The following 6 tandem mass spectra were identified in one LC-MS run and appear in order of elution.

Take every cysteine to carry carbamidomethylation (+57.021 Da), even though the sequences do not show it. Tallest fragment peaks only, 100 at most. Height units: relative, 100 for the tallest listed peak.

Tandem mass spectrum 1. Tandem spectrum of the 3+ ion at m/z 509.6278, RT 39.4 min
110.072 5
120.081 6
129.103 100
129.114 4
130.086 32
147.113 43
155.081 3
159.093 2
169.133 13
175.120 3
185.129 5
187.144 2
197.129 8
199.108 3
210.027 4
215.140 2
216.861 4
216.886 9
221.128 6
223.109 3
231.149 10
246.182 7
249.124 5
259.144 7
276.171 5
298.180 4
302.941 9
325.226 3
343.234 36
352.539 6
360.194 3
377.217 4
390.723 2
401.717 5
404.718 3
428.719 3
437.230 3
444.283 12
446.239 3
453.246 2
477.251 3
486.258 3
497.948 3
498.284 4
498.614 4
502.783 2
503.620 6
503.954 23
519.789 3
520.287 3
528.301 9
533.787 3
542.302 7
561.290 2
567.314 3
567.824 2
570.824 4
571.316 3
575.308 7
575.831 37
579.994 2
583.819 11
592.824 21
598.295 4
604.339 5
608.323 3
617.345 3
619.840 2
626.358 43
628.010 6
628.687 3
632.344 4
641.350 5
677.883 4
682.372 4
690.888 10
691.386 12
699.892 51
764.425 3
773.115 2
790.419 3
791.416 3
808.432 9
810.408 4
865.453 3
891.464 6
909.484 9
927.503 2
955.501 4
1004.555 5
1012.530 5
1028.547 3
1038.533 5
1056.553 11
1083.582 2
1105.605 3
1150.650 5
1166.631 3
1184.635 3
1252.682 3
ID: KFTPERNPITPVK
Estimated confidence: near certain
PTMs: none
Theoretical neutral mass: 1525.8617 Da
Stretches of unproven order: P4-N7, P8-I9
Fragment ions:
- F immonium, 120.081
- y1-H2O, 129.103
- R immonium, 129.114
- y1-NH3, 130.086
- y1, 147.113
- int. PV-CO, 169.133
- int. IT-CO, 187.144
- int. PV, 197.129
- int. TP, 199.108
- int. IT, 215.140
- int. FT-CO, 221.128
- y2, 246.182
- int. FT, 249.124
- b2-NH3, 259.144
- b2, 276.171
- y3-H2O, 325.226
- y3, 343.234
- b3-NH3, 360.194
- b3, 377.217
- b7-NH3(2+), 428.719
- b7(2+), 437.230
- y4, 444.283
- b8-NH3(2+), 477.251
- prec-H2O(3+), 503.620
- prec-NH3(3+), 503.954
- b9-NH3(2+), 533.787
- b9(2+), 542.302
- y10-NH3(2+), 567.314
- y10(2+), 575.831
- b10-H2O(2+), 583.819
- b10(2+), 592.824
- y11-H2O(2+), 617.345
- y11(2+), 626.358
- b11-H2O(2+), 632.344
- b11(2+), 641.350
- b12-NH3(2+), 682.372
- b12(2+), 690.888
- y12-NH3(2+), 691.386
- y12(2+), 699.892
- b9, 1083.582
- y10, 1150.650
- b10-H2O, 1166.631
- b10, 1184.635

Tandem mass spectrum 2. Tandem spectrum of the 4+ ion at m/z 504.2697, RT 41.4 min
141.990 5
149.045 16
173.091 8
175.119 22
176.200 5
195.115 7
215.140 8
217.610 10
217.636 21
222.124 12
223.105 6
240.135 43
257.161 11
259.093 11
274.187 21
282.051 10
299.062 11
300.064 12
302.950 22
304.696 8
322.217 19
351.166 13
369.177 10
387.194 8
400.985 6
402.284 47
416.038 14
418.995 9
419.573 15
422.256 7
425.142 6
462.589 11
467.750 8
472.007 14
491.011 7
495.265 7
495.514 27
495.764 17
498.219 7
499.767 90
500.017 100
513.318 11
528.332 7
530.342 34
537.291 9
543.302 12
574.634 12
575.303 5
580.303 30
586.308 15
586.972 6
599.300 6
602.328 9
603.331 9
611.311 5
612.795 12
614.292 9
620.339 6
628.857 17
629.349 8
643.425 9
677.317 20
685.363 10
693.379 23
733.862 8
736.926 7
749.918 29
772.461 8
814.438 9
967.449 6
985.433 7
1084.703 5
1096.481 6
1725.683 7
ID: EKEELEQREAELQKVR
Estimated confidence: near certain
PTMs: none
Theoretical neutral mass: 2013.0491 Da
Stretches of unproven order: Q7-E9
Fragment ions:
- y1, 175.119
- b2-H2O, 240.135
- y2-NH3, 257.161
- int. EE, 259.093
- y2, 274.187
- y5(2+), 322.217
- b3-H2O, 369.177
- b3, 387.194
- y3, 402.284
- y10(3+), 419.573
- y7(2+), 422.256
- y11(3+), 462.589
- y15(4+), 472.007
- b4-H2O, 498.219
- prec-H2O(4+), 499.767
- prec-NH3(4+), 500.017
- y4-NH3, 513.318
- y4, 530.342
- y13(3+), 543.302
- y14(3+), 586.308
- b5-H2O, 611.311
- b10-H2O(2+), 612.795
- y10-NH3(2+), 620.339
- y10(2+), 628.857
- y5, 643.425
- b11-H2O(2+), 677.317
- y11(2+), 693.379
- b12-H2O(2+), 733.862
- y12(2+), 749.918
- y6, 772.461
- y13(2+), 814.438

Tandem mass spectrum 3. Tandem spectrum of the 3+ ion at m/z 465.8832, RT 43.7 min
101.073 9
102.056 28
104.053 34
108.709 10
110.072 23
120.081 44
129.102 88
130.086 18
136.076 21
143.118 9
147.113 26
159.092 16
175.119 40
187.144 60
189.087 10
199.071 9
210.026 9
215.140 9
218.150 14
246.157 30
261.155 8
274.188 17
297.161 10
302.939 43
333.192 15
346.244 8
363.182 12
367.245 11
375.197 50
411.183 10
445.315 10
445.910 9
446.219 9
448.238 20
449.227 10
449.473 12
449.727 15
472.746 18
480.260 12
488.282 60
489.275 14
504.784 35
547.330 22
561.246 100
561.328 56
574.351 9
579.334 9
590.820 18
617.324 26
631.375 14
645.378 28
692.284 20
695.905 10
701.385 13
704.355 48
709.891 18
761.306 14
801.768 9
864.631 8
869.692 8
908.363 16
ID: RMSADMSEIEAR
Estimated confidence: near certain
PTMs: none
Theoretical neutral mass: 1394.6282 Da
Stretches of unproven order: R1-A4
Fragment ions:
- E immonium, 102.056
- M immonium, 104.053
- y1, 175.119
- y2, 246.157
- y3, 375.197
- b4, 446.219
- y4, 488.282
- b5, 561.246
- y5, 617.324
- b6, 692.284
- y6, 704.355
- b7-H2O, 761.306
- b8, 908.363

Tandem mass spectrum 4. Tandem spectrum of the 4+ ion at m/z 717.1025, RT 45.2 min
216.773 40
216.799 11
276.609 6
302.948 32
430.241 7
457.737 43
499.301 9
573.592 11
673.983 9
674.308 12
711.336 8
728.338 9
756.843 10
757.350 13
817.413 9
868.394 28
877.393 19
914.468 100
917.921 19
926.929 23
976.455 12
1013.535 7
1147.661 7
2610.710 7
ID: RKVDCPGPGSGAEGSGPGSVVPGSSGVGTPR
Estimated confidence: very likely
PTMs: only the fixed ones
Theoretical neutral mass: 2864.3835 Da
Stretches of unproven order: R1-D4, C5-S15, P17-S19, G23-V27, G28-R31
Fragment ions:
- y4, 430.241
- y10(2+), 457.737
- b4, 499.301
- b15(2+), 728.338
- b16(2+), 756.843
- b16(2+) M+1, 757.350
- y9, 817.413
- b19-H2O(2+), 868.394
- b19(2+), 877.393
- y10, 914.468
- b20-H2O(2+), 917.921
- b20(2+), 926.929
- b21(2+), 976.455
- y11, 1013.535

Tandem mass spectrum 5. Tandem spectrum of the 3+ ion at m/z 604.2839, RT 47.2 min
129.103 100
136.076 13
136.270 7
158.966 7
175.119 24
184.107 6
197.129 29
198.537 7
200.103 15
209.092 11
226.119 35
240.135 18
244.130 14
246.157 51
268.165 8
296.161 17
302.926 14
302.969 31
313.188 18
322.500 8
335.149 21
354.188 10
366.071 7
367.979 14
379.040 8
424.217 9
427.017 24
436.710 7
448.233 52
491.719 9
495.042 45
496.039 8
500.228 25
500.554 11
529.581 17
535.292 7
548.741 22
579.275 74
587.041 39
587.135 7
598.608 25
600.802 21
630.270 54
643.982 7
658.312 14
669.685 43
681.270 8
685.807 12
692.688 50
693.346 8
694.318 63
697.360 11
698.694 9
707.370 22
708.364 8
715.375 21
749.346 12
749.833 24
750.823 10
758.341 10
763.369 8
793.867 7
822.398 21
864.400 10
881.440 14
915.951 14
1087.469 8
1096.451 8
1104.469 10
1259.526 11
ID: [Gln->pyro-Glu]-QLAQKYNCDKMICR
Estimated confidence: near certain
PTMs: cyclisation to pyroglutamate on the N-terminus
Theoretical neutral mass: 1809.8324 Da
Stretches of unproven order: Q1-L2
Fragment ions:
- Y immonium, 136.076
- y1, 175.119
- a2, 197.129
- int. AQ, 200.103
- int. DK, 244.130
- a3, 268.165
- b3, 296.161
- int. LAQ, 313.188
- y2, 335.149
- y5(2+), 354.188
- b4, 424.217
- y3, 448.233
- y7(2+), 491.719
- y12(3+), 529.581
- b5-NH3, 535.292
- y8(2+), 548.741
- y4, 579.275
- prec-NH3(3+), 598.608
- y9(2+), 630.270
- y10-NH3(2+), 685.807
- y10(2+), 694.318
- b6-H2O, 697.360
- y5, 707.370
- b6, 715.375
- y11-H2O(2+), 749.346
- y11-NH3(2+), 749.833
- y11(2+), 758.341
- y12(2+), 793.867
- y6, 822.398
- b9, 1104.469
- y9, 1259.526

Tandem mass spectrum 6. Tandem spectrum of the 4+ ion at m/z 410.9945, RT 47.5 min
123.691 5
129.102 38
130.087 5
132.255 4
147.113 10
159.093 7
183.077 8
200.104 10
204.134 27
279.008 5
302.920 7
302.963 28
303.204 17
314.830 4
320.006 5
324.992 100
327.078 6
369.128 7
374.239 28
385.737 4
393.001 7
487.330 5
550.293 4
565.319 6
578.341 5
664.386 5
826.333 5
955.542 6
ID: AQKVEVKEELLAVGK
Estimated confidence: very likely
PTMs: none
Theoretical neutral mass: 1639.9509 Da
Stretches of unproven order: A1-Q2, K3-L10
Fragment ions:
- y1-H2O, 129.102
- y1-NH3, 130.087
- y1, 147.113
- b2-NH3, 183.077
- b2, 200.104
- y2, 204.134
- y3, 303.204
- y4, 374.239
- y5, 487.330

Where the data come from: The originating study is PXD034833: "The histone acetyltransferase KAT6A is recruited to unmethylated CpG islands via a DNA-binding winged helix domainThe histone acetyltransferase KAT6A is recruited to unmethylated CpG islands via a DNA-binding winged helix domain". The analysed material came from Homo sapiens. Affinity purification–mass spectrometry to identify interaction partners of the histone acetyltransferase KAT6A. FLAG-HA-tagged wild-type KAT6A, a winged helix WH1 KQ-AA DNA-binding mutant and a FLAG-HA-GFP control were stably expressed in HEK293 cells and immunoprecipitated, in biological triplicates. Recorded for this sample: strain: HEK293; material: cells; extract: FLAG immunoprecipitation. The protein sample was treated with trypsin for digestion. Instrument used: Q Exactive HF. Fragmentation used: HCD.